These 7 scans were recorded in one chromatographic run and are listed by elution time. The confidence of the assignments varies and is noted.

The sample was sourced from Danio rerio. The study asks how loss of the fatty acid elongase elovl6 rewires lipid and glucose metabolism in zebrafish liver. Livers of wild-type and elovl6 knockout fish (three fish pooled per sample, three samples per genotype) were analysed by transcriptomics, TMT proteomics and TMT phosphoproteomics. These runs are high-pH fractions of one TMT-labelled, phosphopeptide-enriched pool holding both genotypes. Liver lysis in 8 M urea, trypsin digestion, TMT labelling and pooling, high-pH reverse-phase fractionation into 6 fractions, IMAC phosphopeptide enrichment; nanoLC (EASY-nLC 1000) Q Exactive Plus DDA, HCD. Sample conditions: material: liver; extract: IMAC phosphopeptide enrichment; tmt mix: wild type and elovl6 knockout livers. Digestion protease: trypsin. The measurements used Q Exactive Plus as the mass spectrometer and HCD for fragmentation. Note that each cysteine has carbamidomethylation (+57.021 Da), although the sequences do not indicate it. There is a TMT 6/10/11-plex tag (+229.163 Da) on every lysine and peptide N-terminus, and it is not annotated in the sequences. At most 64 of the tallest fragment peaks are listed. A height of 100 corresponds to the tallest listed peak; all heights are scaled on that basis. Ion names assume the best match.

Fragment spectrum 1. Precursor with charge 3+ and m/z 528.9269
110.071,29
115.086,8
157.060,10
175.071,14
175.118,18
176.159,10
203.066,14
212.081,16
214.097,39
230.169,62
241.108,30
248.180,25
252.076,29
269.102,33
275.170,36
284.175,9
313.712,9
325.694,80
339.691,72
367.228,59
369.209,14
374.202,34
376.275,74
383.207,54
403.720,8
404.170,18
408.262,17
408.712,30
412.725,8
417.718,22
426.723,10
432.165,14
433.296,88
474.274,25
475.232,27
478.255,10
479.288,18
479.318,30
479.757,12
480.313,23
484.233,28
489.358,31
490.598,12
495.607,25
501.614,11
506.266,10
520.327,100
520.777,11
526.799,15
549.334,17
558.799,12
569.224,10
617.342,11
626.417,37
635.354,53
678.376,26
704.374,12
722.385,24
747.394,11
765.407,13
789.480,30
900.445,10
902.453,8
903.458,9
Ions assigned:
110.071  immonium H
157.060  int. SS-H2O
175.071  int. SS
203.066  int. SD
230.169  tag ion
275.170  b3-H3PO4 2+
339.691  b4-H3PO4 2+
367.228  b1
376.275  y1
383.207  b5-H3PO4 2+
426.723  b6-H3PO4 2+
433.296  y2
480.313  b2
484.233  b7-H3PO4 2+
520.327  y3
549.334  b3-H3PO4
617.342  y4-H2O
635.354  y4
678.376  b4-H3PO4
704.374  y5-H2O
722.385  y5
765.407  b5-H3PO4
Top hit: HLS(+79.97)ESSDSGK
Confidence in the match: 95%
Calculated mass: 1583.7598 Da
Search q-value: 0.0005
Source protein: Pancreatic progenitor cell differentiation and proliferation factor A (ppdpfa, Q6PFP3)

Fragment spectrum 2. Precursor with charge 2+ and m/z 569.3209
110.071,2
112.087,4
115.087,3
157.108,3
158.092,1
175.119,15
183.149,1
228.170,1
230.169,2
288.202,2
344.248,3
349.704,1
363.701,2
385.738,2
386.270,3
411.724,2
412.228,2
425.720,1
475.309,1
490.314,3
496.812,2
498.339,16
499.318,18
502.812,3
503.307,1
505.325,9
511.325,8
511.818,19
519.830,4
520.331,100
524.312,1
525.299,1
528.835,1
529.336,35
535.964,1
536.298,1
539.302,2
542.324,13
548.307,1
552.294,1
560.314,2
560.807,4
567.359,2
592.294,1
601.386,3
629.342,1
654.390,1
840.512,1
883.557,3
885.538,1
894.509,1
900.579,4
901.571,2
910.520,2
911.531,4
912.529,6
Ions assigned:
112.087  immonium R-NH3
157.108  y1-H2O
158.092  y1-NH3
175.119  y1
230.169  tag ion
288.202  y2
386.270  b1
425.720  b5 2+
498.339  y4
520.331  p-H3PO4 2+
542.324  b3-H3PO4
560.314  p-H2O 2+
560.807  p-NH3 2+
567.359  y5-H3PO4
654.390  y6-H3PO4
Top hit: RSS(+79.97)PLLR
Confidence in the match: 95%
Calculated mass: 1136.6270 Da
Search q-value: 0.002

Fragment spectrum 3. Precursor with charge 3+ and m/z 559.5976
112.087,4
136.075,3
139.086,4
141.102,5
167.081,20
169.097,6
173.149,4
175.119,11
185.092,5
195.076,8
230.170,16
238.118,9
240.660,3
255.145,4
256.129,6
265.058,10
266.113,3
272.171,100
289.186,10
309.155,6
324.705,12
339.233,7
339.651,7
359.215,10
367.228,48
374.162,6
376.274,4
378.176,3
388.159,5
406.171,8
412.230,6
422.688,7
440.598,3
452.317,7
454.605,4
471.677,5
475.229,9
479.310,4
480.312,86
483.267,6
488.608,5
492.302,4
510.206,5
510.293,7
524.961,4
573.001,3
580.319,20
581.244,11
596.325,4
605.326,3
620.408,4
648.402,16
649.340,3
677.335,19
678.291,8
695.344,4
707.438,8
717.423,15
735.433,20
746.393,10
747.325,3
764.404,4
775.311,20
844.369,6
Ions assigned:
112.087  immonium R-NH3
141.102  int. PA-CO
167.081  int. SP-H2O
169.097  int. PA
175.119  y1
185.092  int. SP
230.170  tag ion
238.118  int. PAS-H2O
240.660  b2 2+
255.145  y2-NH3
256.129  int. PAS
265.058  int. PS(+79.97)
272.171  y2
289.186  b3 2+
324.705  b4 2+
339.233  a1
339.651  y6 2+
359.215  b5-H2O 2+
367.228  b1
374.162  y7-H3PO4 2+
412.230  y4-H3PO4
422.688  y8-H3PO4 2+
452.317  a2
471.677  y8 2+
480.312  b2
483.267  y5-H3PO4
510.206  y4
580.319  y6-H3PO4
581.244  y5
620.408  a4
648.402  b4
678.291  y6
707.438  a5
717.423  b5-H2O
735.433  b5
844.369  y8-H3PO4
Top hit: HLPASPS(+79.97)PAGT(+79.97)PR
Confidence in the match: 98%
Calculated mass: 1675.7687 Da
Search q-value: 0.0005
Source protein: La-related protein 1 isoform X1 (larp1, A0A8M9P457)

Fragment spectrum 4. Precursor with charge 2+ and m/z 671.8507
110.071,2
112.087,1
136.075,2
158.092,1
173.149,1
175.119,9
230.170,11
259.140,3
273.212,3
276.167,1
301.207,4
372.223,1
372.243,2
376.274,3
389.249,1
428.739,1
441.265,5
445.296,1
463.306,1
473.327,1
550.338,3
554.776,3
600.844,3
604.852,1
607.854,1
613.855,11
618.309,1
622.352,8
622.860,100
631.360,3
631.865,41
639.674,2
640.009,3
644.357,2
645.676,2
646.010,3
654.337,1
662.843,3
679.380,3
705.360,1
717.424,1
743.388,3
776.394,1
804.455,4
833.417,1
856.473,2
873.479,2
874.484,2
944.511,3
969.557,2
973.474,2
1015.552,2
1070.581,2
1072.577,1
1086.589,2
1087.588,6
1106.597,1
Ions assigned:
112.087  immonium R-NH3
158.092  y1-NH3
175.119  y1
230.170  tag ion
259.140  y2-NH3
273.212  a1
276.167  y2
301.207  b1
372.223  y3-NH3
372.243  b2
389.249  y3
441.265  b3-H3PO4
622.860  p-H3PO4 2+
662.843  p-H2O 2+
717.424  y6
743.388  b6-H3PO4
804.455  y7
856.473  b7-H3PO4
873.479  y8-H3PO4
874.484  y8-H3PO4 M+1
944.511  y9-H3PO4
969.557  b8-H3PO4
Top hit: AAS(+79.97)STNLLTR
Confidence in the match: 99%
Calculated mass: 1341.6856 Da
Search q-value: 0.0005
Source protein: EMAP-like 3 (eml3, A0A1D5NSW6)

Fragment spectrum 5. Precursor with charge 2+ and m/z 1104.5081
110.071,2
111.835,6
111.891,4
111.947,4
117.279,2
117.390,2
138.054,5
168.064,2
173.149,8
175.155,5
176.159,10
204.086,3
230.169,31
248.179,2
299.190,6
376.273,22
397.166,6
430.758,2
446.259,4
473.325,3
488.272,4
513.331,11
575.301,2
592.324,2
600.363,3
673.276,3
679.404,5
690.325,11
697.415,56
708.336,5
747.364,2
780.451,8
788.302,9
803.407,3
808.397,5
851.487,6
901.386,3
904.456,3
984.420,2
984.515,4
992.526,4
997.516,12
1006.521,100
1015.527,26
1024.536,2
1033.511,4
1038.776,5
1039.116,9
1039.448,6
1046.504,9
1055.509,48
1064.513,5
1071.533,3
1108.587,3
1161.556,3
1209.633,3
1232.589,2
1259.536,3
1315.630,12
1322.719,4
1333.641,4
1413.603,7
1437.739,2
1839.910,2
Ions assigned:
110.071  immonium H
230.169  tag ion
376.273  y1
397.166  b1
446.259  b2-H3PO4
513.331  y2
575.301  b3-H3PO4
600.363  y3
673.276  b3
679.404  y4-H2O
690.325  b4-H3PO4
697.415  y4
780.451  y5-H3PO4
788.302  b4
803.407  b5-H3PO4
851.487  y6-H3PO4
901.386  b5
904.456  b6-H3PO4
984.420  b6-H2O
1055.509  p-H3PO4 2+
1108.587  y8-H3PO4
1161.556  b8-H3PO4
1209.633  y9-H3PO4
1232.589  b9-H3PO4
1259.536  b8
1322.719  y10-H3PO4
1413.603  b10-H3PO4
1437.739  y11-H3PO4
Top hit: S(+79.97)FEDLTEQAT(+79.97)PSHK
Confidence in the match: 99%
Calculated mass: 2206.9954 Da
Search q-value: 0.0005
Source protein: A disintegrin and metalloproteinase domain 17a (adam17a, Q6PFU9)

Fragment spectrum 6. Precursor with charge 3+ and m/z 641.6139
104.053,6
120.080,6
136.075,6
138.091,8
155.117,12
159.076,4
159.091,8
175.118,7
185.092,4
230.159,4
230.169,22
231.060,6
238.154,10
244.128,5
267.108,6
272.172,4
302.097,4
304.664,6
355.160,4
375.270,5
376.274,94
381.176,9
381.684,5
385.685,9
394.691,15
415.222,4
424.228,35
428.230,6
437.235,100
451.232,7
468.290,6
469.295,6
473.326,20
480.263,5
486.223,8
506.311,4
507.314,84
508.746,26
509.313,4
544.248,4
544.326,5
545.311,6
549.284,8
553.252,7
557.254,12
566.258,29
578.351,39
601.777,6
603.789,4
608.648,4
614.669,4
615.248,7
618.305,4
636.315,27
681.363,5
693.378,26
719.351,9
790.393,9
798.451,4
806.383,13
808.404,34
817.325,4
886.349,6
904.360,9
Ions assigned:
104.053  immonium M
136.075  immonium Y
230.169  tag ion
231.060  int. DD
302.097  int. DDA
376.274  y1
480.263  b2
507.314  y2
549.284  b3-H3PO4
578.351  y3
636.315  b4-H3PO4
693.378  y4
790.393  y5-H2O
808.404  y5
817.325  b5-H2O
904.360  b6-H3PO4
Top hit: SYS(+79.97)STS(+79.97)IDDAMK
Confidence in the match: 40%
Close rivals: SYS(+79.97)ST(+79.97)SIDDAMK 30%; SYSS(+79.97)T(+79.97)SIDDAMK 10%; SYSS(+79.97)TS(+79.97)IDDAMK 10%
The doubt is over which residue is modified.
Source protein: RalBP1-associated Eps domain-containing protein 2 isoform X1 (reps2, A0A8M2B9B6)

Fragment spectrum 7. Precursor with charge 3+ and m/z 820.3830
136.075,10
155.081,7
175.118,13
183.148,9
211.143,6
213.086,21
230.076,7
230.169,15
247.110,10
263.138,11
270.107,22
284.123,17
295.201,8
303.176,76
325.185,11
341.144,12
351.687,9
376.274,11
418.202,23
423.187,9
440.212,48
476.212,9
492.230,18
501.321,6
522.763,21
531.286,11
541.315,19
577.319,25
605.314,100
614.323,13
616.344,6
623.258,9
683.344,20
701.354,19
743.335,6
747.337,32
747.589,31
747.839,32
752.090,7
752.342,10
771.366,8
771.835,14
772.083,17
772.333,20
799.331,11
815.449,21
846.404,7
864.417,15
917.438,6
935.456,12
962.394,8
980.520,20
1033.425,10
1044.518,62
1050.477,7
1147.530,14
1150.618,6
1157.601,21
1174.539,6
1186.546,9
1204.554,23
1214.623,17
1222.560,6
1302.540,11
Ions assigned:
136.075  immonium Y
155.081  int. GP
175.118  y1
183.148  int. IP-CO
211.143  int. IP
213.086  int. PD
230.076  int. ND
230.169  tag ion
270.107  int. GPD
284.123  int. PDA
303.176  y2
325.185  int. PLN
341.144  int. GPDA
418.202  y3
440.212  int. PLND
492.230  b2
531.286  y4
541.315  b3-CH4SO
577.319  a3
605.314  b3
614.323  y5-H3PO4
623.258  y10 2+
701.354  y6-H3PO4
799.331  y6
815.449  b5
864.417  y7-H3PO4
935.456  y8-H3PO4
962.394  y7
980.520  b7-CH4SO
1033.425  y8
1044.518  b7
1050.477  y9-H3PO4
1147.530  y10-H3PO4
1150.618  b9-CH4SO
1157.601  b8
1204.554  y11-H3PO4
1214.623  b9
1302.540  y11
Top hit: DM(+15.99)IPLNDIGPDAYST(+79.97)IDQR
Confidence in the match: 90%
Close rivals: DM(+15.99)IPLNDIGPDAYS(+79.97)TIDQR 5%
The doubt is over which residue is modified.
Calculated mass: 2458.1290 Da
Source protein: Catenin delta-1 isoform X1 (ctnnd1, A0A8M9Q686)